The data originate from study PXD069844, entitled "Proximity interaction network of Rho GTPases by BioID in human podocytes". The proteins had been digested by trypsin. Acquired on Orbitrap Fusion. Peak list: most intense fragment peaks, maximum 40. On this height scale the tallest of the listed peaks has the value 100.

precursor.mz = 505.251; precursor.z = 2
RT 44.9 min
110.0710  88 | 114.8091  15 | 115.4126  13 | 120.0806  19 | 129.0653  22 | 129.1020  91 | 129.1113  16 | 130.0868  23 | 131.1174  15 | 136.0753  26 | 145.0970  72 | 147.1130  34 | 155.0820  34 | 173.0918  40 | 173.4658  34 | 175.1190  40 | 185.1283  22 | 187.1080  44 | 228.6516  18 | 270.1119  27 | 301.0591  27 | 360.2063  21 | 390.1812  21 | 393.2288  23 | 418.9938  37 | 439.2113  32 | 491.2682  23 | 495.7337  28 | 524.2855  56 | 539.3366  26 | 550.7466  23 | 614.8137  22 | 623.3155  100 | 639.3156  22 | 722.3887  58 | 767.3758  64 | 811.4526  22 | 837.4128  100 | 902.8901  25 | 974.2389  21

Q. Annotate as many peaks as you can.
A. y1 +K 147.1130, y5 623.3155, y6 +V 722.3887, y7 +D 837.4128, b2 +AT 173.0918, y1-H2O 129.1020, y1-NH3 130.0868, b2-H2O 155.0820, b3-H2O 270.1119, a2 145.0970, imm(F) 120.0806

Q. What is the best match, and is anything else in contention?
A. ATDVSNQFK [98%]

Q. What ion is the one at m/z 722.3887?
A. m/z 722.3887 is y6: the last 6 residues (VSNQFK), charge 1+.

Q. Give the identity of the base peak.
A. m/z 623.3155 is due to y5, that is, the last 5 residues (SNQFK), charge 1+.

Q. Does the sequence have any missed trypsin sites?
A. The peptide contains none.

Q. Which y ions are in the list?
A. y1, y5, y6 and y7.